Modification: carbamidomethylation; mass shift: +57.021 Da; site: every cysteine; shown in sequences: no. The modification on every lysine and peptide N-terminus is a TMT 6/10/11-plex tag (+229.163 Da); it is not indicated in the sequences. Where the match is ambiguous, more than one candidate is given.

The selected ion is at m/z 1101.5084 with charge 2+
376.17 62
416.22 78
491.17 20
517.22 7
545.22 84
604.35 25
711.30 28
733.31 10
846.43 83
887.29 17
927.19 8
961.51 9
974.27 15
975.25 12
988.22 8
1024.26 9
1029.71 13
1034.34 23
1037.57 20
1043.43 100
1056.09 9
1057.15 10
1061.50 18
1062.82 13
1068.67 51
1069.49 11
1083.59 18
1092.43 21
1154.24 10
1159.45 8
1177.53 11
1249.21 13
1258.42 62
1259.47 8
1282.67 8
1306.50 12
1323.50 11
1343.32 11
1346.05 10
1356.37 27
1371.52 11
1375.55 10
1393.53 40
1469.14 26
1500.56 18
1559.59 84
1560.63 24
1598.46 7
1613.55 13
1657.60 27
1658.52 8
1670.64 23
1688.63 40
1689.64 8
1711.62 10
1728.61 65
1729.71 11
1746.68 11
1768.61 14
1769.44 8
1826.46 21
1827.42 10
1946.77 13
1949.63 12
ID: ADEPS[Phospho]SEESDLEIDK
Confidence: leaning, 65%
Alternatives: ADEPSS[Phospho]EESDLEIDK - doubtful, 30%
The site of the modification is ambiguous.
Neutral mass: 2201.002 Da
Fragment ions, taking the likeliest candidate:
y1: 376.17
b2: 416.22
y2: 491.17
a3: 517.22
b3: 545.22
y3: 604.35
b5-H3PO4: 711.30
y4: 733.31
y5: 846.43
b7-H3PO4: 927.19
y6: 961.51
precursor-H2O²⁺: 1092.43
b8: 1154.24
y8-H2O: 1159.45
y8: 1177.53
b10-H3PO4: 1258.42
b10-H3PO4 13C: 1259.47
y9: 1306.50
b10: 1356.37
b11-H3PO4: 1371.52
y10-H2O: 1375.55
y10: 1393.53
b12-H3PO4: 1500.56
y12-H3PO4: 1559.59
b12: 1598.46
b13-H3PO4: 1613.55
y12: 1657.60
y12 13C: 1658.52
y13-H3PO4: 1688.63
y13-H3PO4 13C: 1689.64
b13: 1711.62
b14-H3PO4: 1728.61
b14-H3PO4 13C: 1729.71
y13-H2O: 1768.61
y13-H2O 13C: 1769.44
b14: 1826.46
b14 13C: 1827.42

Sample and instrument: The sample material stems from Homo sapiens. The study asks how the liver proteome and phosphoproteome change when chronic hepatitis C is treated with direct-acting antivirals. Paired liver biopsies from 8 patients, taken before and immediately after treatment, were TMT-labelled and analysed for global proteins and phosphopeptides. Recorded for this sample: material: liver biopsy; clinical group: chronic hepatitis C virus infection; treatment: before and after direct-acting antiviral therapy mixed in TMT plex. MS instrument: Orbitrap Fusion. Fragment tolerance: 0.5 m/z.